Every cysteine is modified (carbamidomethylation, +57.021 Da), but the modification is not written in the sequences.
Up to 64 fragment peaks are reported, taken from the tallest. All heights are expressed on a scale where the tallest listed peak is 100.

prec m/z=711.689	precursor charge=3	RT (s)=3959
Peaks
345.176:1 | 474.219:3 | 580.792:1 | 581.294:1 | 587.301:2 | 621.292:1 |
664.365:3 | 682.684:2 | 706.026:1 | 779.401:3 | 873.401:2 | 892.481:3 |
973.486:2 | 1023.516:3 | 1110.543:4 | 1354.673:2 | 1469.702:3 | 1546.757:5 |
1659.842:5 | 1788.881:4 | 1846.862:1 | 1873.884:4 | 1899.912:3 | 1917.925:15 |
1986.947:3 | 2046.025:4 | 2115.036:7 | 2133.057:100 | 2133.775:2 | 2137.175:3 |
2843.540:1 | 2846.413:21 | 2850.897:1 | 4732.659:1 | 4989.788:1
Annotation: y5 at 664.365, y6 +D at 779.401, y7 +I at 892.481, y8 +M at 1023.516, y9²⁺ +H at 580.792, y13 at 1546.757, y14 +L at 1659.842, y15 +E at 1788.881, y16 +E at 1917.925, y17 +K at 2046.025, y17³⁺ at 682.684, b3 +SKE at 345.176, b4 +E at 474.219, b5 +L at 587.301, b9 at 973.486, b10 +H at 1110.543, b11²⁺ +M at 621.292, b12 +I at 1354.673, b13 +D at 1469.702, b15²⁺ +FE at 873.401, b16 +Q at 1873.884, b17 +L at 1986.947, y16-H2O at 1899.912, prec at 2133.057, y9²⁺ M+1 at 581.294
Call: SKEELSEGLHMIDFEQLK
Assignment confidence: very strong
PTMs: none; Chemical formula: C93H149N23O32S; Theoretical neutral mass: 2132.0460 Da; Matched intensity: 82%; Bond coverage: 13 of 17; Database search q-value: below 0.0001; Observed mass: 2132.045 Da

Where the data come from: Organism(s): Adineta vaga. Recorded for this sample: material: whole animal soluble protein extract. Proteins were subjected to digestion with trypsin. Measurements were performed with timsTOF Pro as the instrument.